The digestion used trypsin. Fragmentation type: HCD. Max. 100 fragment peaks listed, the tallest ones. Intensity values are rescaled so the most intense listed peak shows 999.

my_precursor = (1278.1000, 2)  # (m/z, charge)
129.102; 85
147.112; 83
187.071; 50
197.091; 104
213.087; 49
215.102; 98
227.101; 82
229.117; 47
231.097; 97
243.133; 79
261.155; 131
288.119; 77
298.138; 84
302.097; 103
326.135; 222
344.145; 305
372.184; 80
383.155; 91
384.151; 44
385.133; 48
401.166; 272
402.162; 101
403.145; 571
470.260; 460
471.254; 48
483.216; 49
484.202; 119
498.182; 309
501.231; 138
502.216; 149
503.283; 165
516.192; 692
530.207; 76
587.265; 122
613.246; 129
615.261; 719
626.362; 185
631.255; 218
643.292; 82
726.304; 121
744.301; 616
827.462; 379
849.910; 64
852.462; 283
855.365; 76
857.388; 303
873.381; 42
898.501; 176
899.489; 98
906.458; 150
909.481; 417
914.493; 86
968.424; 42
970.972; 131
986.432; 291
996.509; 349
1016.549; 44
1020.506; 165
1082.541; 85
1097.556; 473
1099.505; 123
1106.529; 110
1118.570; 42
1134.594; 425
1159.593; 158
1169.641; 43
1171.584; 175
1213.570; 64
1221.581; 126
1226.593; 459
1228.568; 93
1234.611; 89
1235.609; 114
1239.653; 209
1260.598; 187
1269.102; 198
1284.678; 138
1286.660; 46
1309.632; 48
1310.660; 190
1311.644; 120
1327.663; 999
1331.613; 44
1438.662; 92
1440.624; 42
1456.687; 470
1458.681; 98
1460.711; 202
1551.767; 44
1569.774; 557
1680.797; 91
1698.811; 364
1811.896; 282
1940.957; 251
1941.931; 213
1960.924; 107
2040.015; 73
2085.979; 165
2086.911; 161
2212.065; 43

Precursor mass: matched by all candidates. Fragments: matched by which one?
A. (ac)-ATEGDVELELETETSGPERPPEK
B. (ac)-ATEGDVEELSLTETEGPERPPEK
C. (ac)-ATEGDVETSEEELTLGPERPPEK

A, namely (ac)-ATEGDVELELETETSGPERPPEK.

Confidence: very strong, 99%
Marked peaks: y12 at 1327.663, b6 at 615.261, b5 at 516.192, b7 at 744.301, int TEGD at 403.145, y14 at 1569.774, y10 at 1097.556, y13 at 1456.687, y4 at 470.260, y11 at 1226.593, y8 at 909.481, y15 at 1698.811, y9 at 996.509, b5-H2O at 498.182, b3 at 344.145, b8 at 857.388, b9 at 986.432, y7 at 852.462, y16 at 1811.896, b4 at 401.166, y17 at 1940.957, b3-H2O at 326.135, p-H2O^2 at 1269.102, y5 at 626.362, y18^2 at 1020.506, y16^2 at 906.458, y17^2 at 970.972, y22^2 at 1221.581, b10 at 1099.505, a6 at 587.265, b7-H2O at 726.304, y20^2 at 1106.529, b2-H2O at 197.091, int EGD at 302.097, b2 at 215.102, int TE at 231.097, b11 at 1228.568, y13-H2O at 1438.662, b4-H2O at 383.155, y15-H2O at 1680.797, y1-H2O at 129.102, y1 at 147.112, int PE at 227.101, int EL at 243.133, int TEG at 288.119, y18 at 2040.015, y15^2 at 849.910, int EG at 187.071, int TE-H2O at 213.087, y12-H2O at 1309.632, int VE at 229.117, y14-H2O at 1551.767, y20 at 2212.065, b13-H2O at 1440.624, b9-H2O at 968.424